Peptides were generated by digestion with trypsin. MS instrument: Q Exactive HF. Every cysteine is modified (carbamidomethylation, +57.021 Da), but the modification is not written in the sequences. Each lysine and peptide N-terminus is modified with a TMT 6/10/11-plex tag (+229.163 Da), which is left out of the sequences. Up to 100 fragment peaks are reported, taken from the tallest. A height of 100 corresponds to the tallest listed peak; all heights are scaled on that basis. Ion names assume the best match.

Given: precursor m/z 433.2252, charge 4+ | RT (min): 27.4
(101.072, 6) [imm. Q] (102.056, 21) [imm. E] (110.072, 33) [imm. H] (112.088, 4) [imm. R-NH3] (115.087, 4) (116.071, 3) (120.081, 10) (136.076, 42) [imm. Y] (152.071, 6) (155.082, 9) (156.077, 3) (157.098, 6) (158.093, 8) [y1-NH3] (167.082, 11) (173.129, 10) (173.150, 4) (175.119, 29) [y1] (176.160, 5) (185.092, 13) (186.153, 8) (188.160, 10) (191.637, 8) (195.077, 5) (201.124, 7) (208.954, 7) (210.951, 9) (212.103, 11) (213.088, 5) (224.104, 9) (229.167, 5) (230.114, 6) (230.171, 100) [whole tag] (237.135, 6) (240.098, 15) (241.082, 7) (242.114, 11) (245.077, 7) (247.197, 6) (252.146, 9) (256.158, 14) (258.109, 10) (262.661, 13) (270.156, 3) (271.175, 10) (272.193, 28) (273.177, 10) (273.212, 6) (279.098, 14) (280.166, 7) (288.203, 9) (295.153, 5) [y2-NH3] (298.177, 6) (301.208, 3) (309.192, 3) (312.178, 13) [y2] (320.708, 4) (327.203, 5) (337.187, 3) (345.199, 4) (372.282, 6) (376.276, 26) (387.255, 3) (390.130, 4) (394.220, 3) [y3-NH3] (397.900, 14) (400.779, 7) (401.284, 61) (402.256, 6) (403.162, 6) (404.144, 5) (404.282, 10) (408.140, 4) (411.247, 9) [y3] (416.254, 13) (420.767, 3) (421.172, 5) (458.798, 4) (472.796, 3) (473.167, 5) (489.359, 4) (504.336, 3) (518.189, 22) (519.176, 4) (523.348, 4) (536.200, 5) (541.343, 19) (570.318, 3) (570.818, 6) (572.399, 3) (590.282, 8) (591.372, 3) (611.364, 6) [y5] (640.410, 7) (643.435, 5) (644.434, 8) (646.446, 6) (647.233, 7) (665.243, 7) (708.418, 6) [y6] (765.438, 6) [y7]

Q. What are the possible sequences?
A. QEYDEAGPSIVHR
How sure: very strong

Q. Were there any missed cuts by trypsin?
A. It has none.

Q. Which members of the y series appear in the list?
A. y1, y2, y3, y5, y6 and y7.

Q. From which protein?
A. Actin, alpha skeletal muscle (Acta1, P68134), residues 362 to 374 (not unique: other genes encoding it, 2).